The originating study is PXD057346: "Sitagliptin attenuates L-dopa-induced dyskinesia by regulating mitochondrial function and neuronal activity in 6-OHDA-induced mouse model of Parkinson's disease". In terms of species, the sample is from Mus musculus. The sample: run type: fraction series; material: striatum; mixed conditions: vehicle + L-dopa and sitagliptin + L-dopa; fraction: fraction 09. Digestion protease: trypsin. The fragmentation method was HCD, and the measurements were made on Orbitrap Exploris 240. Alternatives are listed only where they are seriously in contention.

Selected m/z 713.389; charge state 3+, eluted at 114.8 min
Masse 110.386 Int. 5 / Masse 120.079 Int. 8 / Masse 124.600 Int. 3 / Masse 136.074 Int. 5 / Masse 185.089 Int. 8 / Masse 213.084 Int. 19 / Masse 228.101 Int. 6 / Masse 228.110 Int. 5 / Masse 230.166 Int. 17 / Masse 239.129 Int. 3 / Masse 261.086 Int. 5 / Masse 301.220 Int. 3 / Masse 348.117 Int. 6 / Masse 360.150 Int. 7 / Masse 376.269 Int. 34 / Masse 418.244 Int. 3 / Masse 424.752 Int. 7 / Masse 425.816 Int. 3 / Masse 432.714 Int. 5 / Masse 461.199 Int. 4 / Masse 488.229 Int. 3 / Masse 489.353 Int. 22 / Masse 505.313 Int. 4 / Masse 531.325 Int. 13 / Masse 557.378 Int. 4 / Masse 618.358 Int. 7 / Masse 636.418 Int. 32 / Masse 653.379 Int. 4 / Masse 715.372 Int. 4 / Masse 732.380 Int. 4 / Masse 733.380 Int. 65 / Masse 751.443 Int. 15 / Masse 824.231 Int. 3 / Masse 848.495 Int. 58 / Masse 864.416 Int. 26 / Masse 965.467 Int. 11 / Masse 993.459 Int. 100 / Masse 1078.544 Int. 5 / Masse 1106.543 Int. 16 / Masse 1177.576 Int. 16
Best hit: [TMT6plex]-TSISDMELALPDFLK[TMT6plex], 99%
PTMs: a TMT 6/10/11-plex tag on the N-terminus and a TMT 6/10/11-plex tag on K15
Elemental formula: C91[13C]8H162N18[15N]2O29S
Calculated mass: 2137.1746 Da
Matched intensity: 87%
Cleavages seen: 13 of 14
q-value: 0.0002
Protein: Cartilage-associated protein (Crtap, Q9CYD3)
Residues: 223-237
Organism: Mus musculus
Observed mass: 2137.145 Da
Peak labels: 993.46 is b7 | 733.38 is b5 | 848.50 is y5 | 376.27 is y1 | 636.42 is y3 | 864.42 is b6 | 489.35 is y2 | 213.08 is internal PD | 230.17 is tag ion | 1177.58 is b9 | 1106.54 is b8 | 751.44 is y4 | 531.33 is b3 | 965.47 is a7 | 185.09 is internal PD-CO | 120.08 is Imm-F | 618.36 is b4 | 360.15 is internal PDF | 424.75 is y5^2 | 261.09 is internal ME | 1078.54 is a8 | 715.37 is b5-H2O | 418.24 is b2